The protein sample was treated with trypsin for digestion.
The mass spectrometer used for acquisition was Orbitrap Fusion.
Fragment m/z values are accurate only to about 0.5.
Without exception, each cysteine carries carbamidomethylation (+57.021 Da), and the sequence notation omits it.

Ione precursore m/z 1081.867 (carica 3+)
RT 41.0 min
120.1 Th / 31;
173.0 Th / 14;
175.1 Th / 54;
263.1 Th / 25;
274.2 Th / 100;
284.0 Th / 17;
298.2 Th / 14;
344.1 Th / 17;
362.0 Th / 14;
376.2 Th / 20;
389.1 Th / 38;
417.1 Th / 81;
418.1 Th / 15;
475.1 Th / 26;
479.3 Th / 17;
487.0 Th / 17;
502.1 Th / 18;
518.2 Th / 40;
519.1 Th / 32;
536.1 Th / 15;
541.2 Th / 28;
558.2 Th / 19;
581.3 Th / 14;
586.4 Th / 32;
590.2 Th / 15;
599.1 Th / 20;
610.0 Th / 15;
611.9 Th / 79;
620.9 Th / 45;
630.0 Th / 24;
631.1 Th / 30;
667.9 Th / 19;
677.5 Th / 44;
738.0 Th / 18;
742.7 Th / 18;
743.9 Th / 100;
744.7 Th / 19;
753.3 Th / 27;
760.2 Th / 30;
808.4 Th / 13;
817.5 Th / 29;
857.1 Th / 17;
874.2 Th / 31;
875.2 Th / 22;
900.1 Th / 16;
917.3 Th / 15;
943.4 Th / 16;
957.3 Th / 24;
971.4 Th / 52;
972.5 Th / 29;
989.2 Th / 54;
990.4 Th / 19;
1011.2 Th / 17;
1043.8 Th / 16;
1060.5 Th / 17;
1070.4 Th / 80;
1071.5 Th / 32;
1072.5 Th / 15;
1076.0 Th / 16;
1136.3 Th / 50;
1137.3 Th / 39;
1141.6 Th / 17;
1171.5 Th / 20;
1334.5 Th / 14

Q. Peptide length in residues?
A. A total of 28 residues.

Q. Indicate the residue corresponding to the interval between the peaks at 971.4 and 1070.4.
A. The residue matching the gap of 99.0 is valine (V), residue mass 99.1.

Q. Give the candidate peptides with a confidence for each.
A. LALSRPDFAVTSLDFLVDM[+15.9949]FNDEIEDVR (0.99)

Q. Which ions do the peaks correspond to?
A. 120.1 = imm F, 175.1 = y1, 274.2 = y2, 298.2 = b3, 389.1 = y3, 518.2 = y4, 536.1 = b10 2+, 541.2 = b5, 586.4 = b11 2+, 630.0 = b12 2+, 631.1 = y5, 743.9 = b14 2+, 753.3 = b7, 760.2 = y6, 808.4 = b15-H2O 2+, 817.5 = b15 2+, 874.2 = b16 2+, 943.4 = a9, 971.4 = b9, 972.5 = b9 13C, 989.2 = y8, 990.4 = y8 13C, 1070.4 = b10, 1071.5 = b10 13C, 1076.0 = precursor-H2O 3+, 1136.3 = y9, 1137.3 = y9 13C, 1171.5 = b11

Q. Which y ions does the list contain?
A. y1, y2, y3, y4, y5, y6, y8 and y9.

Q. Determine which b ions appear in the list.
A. b3, b5, b7, b9, b10, b11, b12, b14, b15 and b16.

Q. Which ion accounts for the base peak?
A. m/z: 743.9 | Ion: b14 2+ | Description: the first 14 residues (LALSRPDFAVTSLD), charge 2+